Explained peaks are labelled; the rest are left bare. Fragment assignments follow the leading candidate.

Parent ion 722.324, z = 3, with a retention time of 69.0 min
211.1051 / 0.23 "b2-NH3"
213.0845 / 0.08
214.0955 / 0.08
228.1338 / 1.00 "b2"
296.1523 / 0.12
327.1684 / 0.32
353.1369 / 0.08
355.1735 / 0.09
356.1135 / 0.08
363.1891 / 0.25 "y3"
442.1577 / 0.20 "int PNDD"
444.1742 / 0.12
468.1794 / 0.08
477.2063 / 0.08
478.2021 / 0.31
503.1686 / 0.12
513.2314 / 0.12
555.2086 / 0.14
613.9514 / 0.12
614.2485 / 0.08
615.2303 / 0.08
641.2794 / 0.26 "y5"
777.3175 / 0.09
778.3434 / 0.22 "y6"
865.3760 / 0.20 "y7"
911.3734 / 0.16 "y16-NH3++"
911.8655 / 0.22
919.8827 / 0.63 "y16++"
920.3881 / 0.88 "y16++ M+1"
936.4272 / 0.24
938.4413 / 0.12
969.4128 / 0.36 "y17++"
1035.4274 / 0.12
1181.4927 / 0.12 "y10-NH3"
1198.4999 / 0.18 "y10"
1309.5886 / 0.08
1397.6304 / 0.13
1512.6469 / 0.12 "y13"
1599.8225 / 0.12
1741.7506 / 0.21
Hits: {"VQVPNDDAQFDASHYDSEK": "probable"}
Elemental formula: C92H133N25O36 | Explained intensity: 59% | Backbone bonds with an ion: 8 of 18 | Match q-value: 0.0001 | Order taken from the database: V1-Q2, P4-D6, D7-Q9, F10-A12, Y15-D16, S17-K19

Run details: Sample source (organism): Xenopus laevis. Cleavage enzyme: trypsin. Acquisition was done on TripleTOF 4600.